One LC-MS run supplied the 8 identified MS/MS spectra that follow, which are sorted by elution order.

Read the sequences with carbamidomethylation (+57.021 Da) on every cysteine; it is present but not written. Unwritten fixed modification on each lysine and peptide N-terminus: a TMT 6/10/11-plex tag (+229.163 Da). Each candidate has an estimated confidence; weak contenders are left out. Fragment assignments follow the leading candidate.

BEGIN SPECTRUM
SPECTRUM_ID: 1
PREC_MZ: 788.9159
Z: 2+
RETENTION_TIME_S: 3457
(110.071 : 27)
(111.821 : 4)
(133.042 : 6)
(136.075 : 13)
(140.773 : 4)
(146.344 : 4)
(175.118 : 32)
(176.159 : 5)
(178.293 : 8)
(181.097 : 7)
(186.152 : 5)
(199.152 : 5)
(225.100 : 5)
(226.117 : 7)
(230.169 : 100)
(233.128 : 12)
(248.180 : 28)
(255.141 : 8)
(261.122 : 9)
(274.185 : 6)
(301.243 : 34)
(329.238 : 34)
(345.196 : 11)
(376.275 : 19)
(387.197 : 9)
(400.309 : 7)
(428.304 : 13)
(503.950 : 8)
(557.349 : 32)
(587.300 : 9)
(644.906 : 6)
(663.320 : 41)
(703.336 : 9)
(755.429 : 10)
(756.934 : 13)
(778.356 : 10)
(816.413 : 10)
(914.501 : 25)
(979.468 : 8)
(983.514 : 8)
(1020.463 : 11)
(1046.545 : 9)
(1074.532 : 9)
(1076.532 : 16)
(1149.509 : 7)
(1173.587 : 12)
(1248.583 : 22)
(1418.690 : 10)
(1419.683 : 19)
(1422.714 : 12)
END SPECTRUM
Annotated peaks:
175.118	y1 +R
663.320	y5
778.356	y6 +D
1020.463	y8 +LE
1149.509	y9 +E
1248.583	y10 +V
329.238	b1 +V
428.304	b2 +V
557.349	b3 +E
914.501	b6 +LED
1074.532	b7 +C
1173.587	b8 +V
387.197	y3-NH3
301.243	a1
400.309	a2
133.042	imm C(cam)
230.169	whole tag
First choice: VVELEDCVTQR
Probability: 99%
Other possibilities: none found
Mods: only the fixed ones; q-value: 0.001; Observed mass: 1575.817 Da

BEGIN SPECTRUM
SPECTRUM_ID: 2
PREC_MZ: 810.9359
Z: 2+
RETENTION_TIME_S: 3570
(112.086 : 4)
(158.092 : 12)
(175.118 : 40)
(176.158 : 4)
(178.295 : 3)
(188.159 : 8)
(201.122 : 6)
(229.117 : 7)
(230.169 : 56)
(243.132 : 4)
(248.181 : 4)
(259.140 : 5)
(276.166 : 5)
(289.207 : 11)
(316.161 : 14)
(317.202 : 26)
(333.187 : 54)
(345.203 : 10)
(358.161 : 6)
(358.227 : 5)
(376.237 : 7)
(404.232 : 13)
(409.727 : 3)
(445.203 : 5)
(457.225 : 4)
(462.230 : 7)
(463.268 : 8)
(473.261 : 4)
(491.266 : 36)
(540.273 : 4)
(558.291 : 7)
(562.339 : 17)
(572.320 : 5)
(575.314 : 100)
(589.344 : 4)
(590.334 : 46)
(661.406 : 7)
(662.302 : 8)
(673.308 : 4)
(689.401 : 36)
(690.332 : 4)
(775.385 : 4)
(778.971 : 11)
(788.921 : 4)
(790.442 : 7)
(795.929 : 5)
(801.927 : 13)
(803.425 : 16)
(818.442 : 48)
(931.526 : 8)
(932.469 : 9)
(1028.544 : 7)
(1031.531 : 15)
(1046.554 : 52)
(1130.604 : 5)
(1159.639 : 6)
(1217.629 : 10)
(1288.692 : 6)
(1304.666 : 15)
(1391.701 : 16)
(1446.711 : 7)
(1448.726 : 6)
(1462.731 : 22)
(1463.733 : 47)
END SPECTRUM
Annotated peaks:
175.118	y1 +R
276.166	y2 +T
333.187	y3 +G
462.230	y4 +E
575.314	y5 +L
803.425	y7 +LD
932.469	y8 +E
1031.531	y9 +V
1130.604	y10 +V
1217.629	y11 +S
1304.666	y12 +S
317.202	b1 +S
404.232	b2 +S
491.266	b3 +S
590.334	b4 +V
689.401	b5 +V
818.442	b6 +E
931.526	b7 +L
1046.554	b8 +D
1159.639	b9 +L
1288.692	b10 +E
158.092	y1-NH3
259.140	y2-NH3
316.161	y3-NH3
445.203	y4-NH3
558.291	y5-NH3
673.308	y6-NH3
572.320	b4-H2O
1028.544	b8-H2O
289.207	a1
376.237	a2
463.268	a3
562.339	a4
661.406	a5
801.927	precursor-H2O^2
201.122	internal VE-CO
229.117	internal VE
243.132	internal EL
358.161	internal ELD
457.225	internal VELD
112.086	imm R-NH3
230.169	whole tag
First choice: SSSVVELDLEGTR
Probability: 99%
Other possibilities: none found
Mods: only the fixed ones; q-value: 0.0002; Observed mass: 1619.857 Da

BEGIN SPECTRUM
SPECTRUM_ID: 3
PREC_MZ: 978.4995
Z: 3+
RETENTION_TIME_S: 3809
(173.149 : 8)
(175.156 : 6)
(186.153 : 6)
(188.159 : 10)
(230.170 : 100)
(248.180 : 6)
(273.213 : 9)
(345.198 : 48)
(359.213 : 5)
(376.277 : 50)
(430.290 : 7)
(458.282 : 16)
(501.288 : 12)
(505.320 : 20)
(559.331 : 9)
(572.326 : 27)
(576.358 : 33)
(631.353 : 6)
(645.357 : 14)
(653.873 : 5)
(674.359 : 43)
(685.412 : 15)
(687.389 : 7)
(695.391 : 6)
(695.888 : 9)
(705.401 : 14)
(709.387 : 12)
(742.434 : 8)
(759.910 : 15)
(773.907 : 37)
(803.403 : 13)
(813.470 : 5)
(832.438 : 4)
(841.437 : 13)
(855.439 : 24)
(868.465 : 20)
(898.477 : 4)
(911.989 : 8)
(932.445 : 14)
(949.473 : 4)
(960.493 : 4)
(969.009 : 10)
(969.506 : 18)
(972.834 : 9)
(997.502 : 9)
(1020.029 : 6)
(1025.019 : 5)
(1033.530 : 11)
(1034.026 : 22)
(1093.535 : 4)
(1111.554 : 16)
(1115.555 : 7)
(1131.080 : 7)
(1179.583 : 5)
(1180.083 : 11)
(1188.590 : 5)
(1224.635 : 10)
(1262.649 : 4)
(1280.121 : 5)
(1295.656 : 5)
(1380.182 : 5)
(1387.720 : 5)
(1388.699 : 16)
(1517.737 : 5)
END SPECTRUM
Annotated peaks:
376.277	y1 +K
505.320	y2 +E
576.358	y3 +A
705.401	y4 +E
868.465	y5 +Y
997.502	y6 +E
1111.554	y7 +N
1224.635	y8 +L
345.198	b1 +D
458.282	b2 +L
559.331	b3 +T
674.359	b4 +D
803.403	b5 +E
932.445	b6 +E
645.357	b7^2 +K
709.387	b8^2 +Q
773.907	b9^2 +E
855.439	b10^2 +Y
911.989	b11^2 +L
969.009	b12^2 +N
1033.530	b13^2 +E
1179.583	b15^2 +YE
687.389	y4-H2O
1093.535	y7-H2O
960.493	b12-NH3^2
1025.019	b13-NH3^2
430.290	a2
972.834	precursor-NH3^3
230.170	whole tag
969.506	b12^2 13C
1034.026	b13^2 13C
1180.083	b15^2 13C
First choice: DLTDEEKQEYLNEYEAEK
Probability: 99%
Other possibilities: none found
Mods: only the fixed ones; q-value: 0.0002; Observed mass: 2932.477 Da

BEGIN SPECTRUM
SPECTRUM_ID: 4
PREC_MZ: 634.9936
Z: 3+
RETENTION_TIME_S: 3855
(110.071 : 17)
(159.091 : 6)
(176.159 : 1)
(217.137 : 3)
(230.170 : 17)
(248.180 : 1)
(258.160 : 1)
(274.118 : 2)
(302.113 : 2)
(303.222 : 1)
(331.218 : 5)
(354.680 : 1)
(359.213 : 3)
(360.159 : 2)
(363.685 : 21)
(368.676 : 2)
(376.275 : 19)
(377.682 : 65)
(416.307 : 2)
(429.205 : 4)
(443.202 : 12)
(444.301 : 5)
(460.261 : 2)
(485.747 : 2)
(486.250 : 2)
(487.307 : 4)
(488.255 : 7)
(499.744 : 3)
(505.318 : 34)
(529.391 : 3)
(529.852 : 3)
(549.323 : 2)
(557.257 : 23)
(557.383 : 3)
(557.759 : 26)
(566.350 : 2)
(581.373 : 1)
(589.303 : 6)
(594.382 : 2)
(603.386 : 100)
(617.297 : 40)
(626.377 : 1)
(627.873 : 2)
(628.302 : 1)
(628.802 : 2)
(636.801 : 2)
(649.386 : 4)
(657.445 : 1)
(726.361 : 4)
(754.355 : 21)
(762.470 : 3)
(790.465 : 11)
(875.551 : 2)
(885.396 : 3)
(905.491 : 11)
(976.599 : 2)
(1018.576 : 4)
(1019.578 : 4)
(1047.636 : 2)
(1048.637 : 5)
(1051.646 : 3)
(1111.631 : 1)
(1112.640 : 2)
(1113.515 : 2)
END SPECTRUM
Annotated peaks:
376.275	y1 +K
505.318	y2 +E
790.465	y4 +WV
905.491	y5 +D
1018.576	y6 +I
359.213	b1 +E
488.255	b2 +E
617.297	b3 +E
754.355	b4 +H
377.682	b4^2
885.396	b5 +M
443.202	b5^2
499.744	b6^2 +I
1113.515	b7 +D
557.257	b7^2
487.307	y2-H2O
368.676	b4-H2O^2
331.218	a1
460.261	a2
589.303	a3
726.361	a4
274.118	internal DW-CO
302.113	internal DW
360.159	internal MID
110.071	imm H
159.091	imm W
230.170	whole tag
557.759	b7^2 13C
1019.578	y6 13C
First choice: EEEHMIDWVEK
Probability: 99%
Other possibilities: none found
Mods: only the fixed ones; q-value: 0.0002; Observed mass: 1901.959 Da

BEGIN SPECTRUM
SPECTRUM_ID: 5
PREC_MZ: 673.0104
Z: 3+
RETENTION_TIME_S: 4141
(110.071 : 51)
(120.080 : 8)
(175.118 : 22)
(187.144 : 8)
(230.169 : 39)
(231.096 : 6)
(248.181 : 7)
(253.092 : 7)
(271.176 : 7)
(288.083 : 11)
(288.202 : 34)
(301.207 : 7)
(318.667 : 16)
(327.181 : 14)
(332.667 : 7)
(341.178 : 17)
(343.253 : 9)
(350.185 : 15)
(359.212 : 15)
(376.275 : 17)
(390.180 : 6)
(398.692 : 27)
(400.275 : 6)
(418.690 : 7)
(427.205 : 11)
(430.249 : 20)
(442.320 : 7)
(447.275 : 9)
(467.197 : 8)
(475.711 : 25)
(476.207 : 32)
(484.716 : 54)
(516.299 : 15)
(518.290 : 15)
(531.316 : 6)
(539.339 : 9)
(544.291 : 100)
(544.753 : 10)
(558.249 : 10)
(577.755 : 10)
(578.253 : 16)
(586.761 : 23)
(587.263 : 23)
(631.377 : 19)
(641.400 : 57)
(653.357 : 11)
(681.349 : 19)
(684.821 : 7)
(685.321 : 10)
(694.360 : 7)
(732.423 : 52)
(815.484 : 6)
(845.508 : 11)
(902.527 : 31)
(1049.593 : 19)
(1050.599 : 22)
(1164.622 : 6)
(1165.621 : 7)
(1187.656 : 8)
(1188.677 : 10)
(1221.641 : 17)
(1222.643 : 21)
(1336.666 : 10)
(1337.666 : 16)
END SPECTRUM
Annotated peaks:
175.118	y1 +R
288.202	y2 +L
518.290	y4 +TE
631.377	y5 +L
732.423	y6 +T
845.508	y7 +I
902.527	y8 +G
1049.593	y9 +F
1164.622	y10 +D
1221.641	y11 +G
1336.666	y12 +D
359.212	b1 +E
430.249	b2 +A
544.291	b3 +N
681.349	b4 +H
341.178	b4^2
398.692	b5^2 +D
427.205	b6^2 +G
484.716	b7^2 +D
558.249	b8^2 +F
586.761	b9^2 +G
271.176	y2-NH3
332.667	b4-NH3^2
390.180	b5-NH3^2
418.690	b6-NH3^2
475.711	b7-H2O^2
476.207	b7-NH3^2
577.755	b9-H2O^2
578.253	b9-NH3^2
684.821	b11-H2O^2
516.299	a3
653.357	a4
231.096	internal TE
253.092	internal HD
288.083	internal DGD
110.071	imm H
120.080	imm F
230.169	whole tag
587.263	b9^2 13C
685.321	b11-H2O^2 13C
1050.599	y9 13C
1165.621	y10 13C
1222.643	y11 13C
1337.666	y12 13C
First choice: EANHDGDFGITLTELR
Probability: 99%
Other possibilities: none found
Mods: only the fixed ones; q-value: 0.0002; Observed mass: 2016.009 Da

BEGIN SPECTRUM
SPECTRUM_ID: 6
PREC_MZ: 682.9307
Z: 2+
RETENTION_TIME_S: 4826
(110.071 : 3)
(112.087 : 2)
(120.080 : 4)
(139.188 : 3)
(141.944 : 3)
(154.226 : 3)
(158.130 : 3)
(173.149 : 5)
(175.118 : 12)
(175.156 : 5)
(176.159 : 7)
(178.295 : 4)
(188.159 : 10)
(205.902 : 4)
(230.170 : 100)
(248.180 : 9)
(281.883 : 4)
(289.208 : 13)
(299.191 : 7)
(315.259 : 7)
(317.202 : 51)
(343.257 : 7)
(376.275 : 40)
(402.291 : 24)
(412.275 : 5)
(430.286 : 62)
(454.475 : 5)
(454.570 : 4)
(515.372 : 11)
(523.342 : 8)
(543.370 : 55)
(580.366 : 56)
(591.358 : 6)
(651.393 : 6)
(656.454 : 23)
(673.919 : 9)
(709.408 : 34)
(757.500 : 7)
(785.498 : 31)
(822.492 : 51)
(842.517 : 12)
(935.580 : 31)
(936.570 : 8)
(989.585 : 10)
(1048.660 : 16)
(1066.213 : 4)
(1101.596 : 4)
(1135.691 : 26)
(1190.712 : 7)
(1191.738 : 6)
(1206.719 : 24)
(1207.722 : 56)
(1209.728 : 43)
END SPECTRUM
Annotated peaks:
376.275	y1 +K
523.342	y2 +F
580.366	y3 +G
709.408	y4 +E
822.492	y5 +L
935.580	y6 +I
1048.660	y7 +I
317.202	b1 +S
430.286	b2 +I
543.370	b3 +I
656.454	b4 +L
785.498	b5 +E
842.517	b6 +G
989.585	b7 +F
412.275	b2-H2O
289.208	a1
402.291	a2
515.372	a3
757.500	a5
673.919	precursor-H2O^2
120.080	imm F
230.170	whole tag
First choice: SIILEGFK
Probability: 99%
Other possibilities: none found
Mods: only the fixed ones; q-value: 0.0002; Observed mass: 1363.847 Da

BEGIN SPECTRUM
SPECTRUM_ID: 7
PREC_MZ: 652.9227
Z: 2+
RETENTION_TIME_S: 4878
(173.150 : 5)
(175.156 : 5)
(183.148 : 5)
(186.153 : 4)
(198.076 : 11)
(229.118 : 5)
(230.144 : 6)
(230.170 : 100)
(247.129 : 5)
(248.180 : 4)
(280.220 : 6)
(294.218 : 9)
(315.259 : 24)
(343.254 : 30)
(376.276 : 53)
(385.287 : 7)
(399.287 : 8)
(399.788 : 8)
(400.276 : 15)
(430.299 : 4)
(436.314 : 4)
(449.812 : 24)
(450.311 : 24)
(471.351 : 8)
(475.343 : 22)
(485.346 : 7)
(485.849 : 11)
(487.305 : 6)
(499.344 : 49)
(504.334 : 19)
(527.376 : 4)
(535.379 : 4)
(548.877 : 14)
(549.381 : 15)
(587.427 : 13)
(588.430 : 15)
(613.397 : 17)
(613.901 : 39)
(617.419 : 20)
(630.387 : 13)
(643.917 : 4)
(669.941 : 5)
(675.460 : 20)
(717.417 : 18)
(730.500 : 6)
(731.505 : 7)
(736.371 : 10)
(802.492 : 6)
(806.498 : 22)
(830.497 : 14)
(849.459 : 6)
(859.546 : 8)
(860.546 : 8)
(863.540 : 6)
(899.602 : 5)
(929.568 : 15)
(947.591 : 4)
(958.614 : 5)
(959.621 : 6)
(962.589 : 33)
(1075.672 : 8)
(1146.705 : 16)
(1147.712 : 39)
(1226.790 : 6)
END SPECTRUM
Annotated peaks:
376.276	y1 +K
475.343	y2 +V
588.430	y3 +L
675.460	y4 +S
806.498	y5 +M
962.589	y7 +GV
343.254	b1 +I
400.276	b2 +G
499.344	b3 +V
630.387	b4 +M
717.417	b5 +S
830.497	b6 +L
929.568	b7 +V
315.259	a1
471.351	a3
643.917	precursor-H2O^2
230.170	whole tag
First choice: IGVMSLVK
Probability: 99%
Other possibilities: none found
Mods: only the fixed ones; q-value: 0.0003; Observed mass: 1303.831 Da

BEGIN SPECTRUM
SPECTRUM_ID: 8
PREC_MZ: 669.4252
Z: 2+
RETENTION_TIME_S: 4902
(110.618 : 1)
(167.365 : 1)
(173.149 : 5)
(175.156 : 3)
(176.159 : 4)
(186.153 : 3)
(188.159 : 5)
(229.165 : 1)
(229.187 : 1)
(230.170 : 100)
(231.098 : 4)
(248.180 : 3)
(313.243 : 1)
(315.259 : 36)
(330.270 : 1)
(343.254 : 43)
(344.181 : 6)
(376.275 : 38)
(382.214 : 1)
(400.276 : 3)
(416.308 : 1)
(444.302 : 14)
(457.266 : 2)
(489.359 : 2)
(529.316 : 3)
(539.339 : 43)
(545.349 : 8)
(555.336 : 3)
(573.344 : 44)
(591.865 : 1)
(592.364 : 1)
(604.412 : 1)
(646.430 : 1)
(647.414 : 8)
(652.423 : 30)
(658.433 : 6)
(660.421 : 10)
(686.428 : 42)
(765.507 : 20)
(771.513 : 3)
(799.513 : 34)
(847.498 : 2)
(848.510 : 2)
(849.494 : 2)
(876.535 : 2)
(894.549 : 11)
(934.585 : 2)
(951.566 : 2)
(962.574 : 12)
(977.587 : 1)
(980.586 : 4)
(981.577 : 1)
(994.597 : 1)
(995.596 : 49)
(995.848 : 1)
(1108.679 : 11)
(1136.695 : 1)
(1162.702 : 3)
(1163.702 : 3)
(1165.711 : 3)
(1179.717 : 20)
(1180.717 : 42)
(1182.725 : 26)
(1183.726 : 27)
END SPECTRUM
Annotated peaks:
376.275	y1 +K
539.339	y2 +Y
652.423	y3 +L
765.507	y4 +L
894.549	y5 +E
995.596	y6 +T
343.254	b1 +I
444.302	b2 +T
573.344	b3 +E
686.428	b4 +L
799.513	b5 +L
962.574	b6 +Y
876.535	y5-H2O
977.587	y6-H2O
555.336	b3-H2O
315.259	a1
416.308	a2
545.349	a3
658.433	a4
771.513	a5
934.585	a6
660.421	precursor-H2O^2
231.098	internal TE
344.181	internal TEL
457.266	internal TELL
230.170	whole tag
First choice: ITELLYK
Probability: 99%
Other possibilities: none found
Mods: only the fixed ones; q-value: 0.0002; Observed mass: 1336.836 Da

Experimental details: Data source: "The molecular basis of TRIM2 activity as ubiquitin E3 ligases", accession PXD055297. The study covers Homo sapiens and Mus musculus. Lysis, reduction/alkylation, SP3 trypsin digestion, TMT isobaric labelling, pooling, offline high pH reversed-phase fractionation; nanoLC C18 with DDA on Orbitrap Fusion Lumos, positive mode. Protease used: trypsin. Fragmentation was carried out by HCD.